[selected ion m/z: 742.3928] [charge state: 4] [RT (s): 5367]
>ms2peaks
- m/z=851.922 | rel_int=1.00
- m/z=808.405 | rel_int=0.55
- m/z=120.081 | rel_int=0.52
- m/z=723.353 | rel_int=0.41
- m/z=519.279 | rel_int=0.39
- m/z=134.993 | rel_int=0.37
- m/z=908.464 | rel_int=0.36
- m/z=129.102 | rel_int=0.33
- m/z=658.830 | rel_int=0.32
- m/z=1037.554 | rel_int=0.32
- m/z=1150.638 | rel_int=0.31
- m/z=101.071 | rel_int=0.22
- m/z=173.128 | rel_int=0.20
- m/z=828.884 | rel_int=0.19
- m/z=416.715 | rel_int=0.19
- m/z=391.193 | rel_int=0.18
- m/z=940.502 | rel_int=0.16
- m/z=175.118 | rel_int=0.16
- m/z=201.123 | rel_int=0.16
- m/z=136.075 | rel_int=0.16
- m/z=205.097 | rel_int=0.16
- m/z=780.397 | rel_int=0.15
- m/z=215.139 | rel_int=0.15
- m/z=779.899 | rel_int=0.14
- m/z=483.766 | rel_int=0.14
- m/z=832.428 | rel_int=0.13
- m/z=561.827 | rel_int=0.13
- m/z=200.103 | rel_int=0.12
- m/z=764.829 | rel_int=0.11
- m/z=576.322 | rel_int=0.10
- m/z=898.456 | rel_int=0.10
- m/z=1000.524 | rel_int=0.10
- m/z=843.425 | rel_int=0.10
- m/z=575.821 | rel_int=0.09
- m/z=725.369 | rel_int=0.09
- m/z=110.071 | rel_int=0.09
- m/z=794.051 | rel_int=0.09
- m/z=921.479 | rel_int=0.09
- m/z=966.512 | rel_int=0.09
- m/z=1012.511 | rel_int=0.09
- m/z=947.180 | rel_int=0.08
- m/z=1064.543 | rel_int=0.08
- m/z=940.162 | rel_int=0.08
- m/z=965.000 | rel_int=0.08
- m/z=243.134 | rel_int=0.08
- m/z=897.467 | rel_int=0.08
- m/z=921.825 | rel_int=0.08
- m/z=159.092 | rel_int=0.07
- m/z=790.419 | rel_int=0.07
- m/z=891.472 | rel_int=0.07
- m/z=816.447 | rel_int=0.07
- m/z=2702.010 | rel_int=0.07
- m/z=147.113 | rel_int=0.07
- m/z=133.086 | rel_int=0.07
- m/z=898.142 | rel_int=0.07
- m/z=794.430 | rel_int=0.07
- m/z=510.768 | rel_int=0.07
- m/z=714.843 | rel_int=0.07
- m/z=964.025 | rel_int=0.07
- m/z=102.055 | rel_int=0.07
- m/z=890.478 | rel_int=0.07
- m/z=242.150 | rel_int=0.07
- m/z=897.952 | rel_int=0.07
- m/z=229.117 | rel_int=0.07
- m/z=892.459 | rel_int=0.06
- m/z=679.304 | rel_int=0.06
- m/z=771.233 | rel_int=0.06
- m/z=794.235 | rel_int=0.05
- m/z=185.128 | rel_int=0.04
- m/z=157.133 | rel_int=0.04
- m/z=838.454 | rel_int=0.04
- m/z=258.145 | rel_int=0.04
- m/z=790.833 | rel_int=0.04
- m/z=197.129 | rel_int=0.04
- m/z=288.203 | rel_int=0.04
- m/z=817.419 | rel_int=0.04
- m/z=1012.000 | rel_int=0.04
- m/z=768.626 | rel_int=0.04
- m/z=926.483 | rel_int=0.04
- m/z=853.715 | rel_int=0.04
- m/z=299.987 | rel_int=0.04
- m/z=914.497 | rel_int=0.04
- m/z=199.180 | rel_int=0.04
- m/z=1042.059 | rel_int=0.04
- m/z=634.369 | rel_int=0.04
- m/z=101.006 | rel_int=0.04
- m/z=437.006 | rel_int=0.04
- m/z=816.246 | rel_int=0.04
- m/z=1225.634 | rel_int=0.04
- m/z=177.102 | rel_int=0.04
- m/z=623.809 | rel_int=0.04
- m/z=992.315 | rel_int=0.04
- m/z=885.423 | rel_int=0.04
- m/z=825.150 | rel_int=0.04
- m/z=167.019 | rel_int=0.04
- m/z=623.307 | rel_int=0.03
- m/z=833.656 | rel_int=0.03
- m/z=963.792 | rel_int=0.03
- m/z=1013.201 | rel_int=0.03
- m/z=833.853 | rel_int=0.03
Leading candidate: FGAQLAHIQALISGIEAQLGDVRADSER picked at isotope +1 (probable, 90%)
Formula: C128H209N39O42 | Monoisotopic mass: 2964.5417 Da | Share of listed intensity explained: 67% | Bond coverage: 17 of 27 | Order not shown by the fragments: Q4-H7, Q18-D21, V22-D25, S26-E27
Matched peaks: 175.12 = y1 +R; 391.19 = y3 +SE; 832.43 = y7; 416.72 = y7^2; 623.31 = y11^2; 658.83 = y12^2 +A; 723.35 = y13^2 +E; 779.90 = y14^2 +I; 808.41 = y15^2 +G; 851.92 = y16^2 +S; 908.46 = y17^2 +I; 965.00 = y18^2 +L; 1000.52 = y19^2 +A; 1064.54 = y20^2 +Q; 897.47 = y25^3; 940.16 = y27^3 +GA; 205.10 = b2 +FG; 725.37 = b7; 838.45 = b8 +I; 966.51 = b9 +Q; 483.77 = b9^2; 1037.55 = b10 +A; 519.28 = b10^2; 1150.64 = b11 +L; 575.82 = b11^2; 714.84 = y13-NH3^2; 510.77 = b10-NH3^2; 816.45 = b16-H2O^2; 177.10 = a2; 157.13 = int(LA-CO); 173.13 = int(IS-CO); 185.13 = int(LA); 200.10 = int(AQ); 201.12 = int(IS); 215.14 = int(IE-CO); 242.15 = int(QL); 243.13 = int(IE); 258.15 = int(ISG); 101.07 = immonium Q; 102.06 = immonium E; 110.07 = immonium H; 120.08 = immonium F; 576.32 = b11^2 isotope; 623.81 = y11^2 isotope; 780.40 = y14^2 isotope; 940.50 = y27^3 isotope

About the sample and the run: Taxonomy: Homo sapiens. Recorded for this sample: run type: fraction series; material: ureter tissue; clinical group: healthy; extract: whole tissue protein extract, OFFGel isoelectric focusing prefractionation, tryptic digest; method: Q Exactive, 120 min reversed-phase gradient, DDA; fraction: OFFGel fraction 3. Digestion was done with trypsin. Precursors were fragmented using HCD.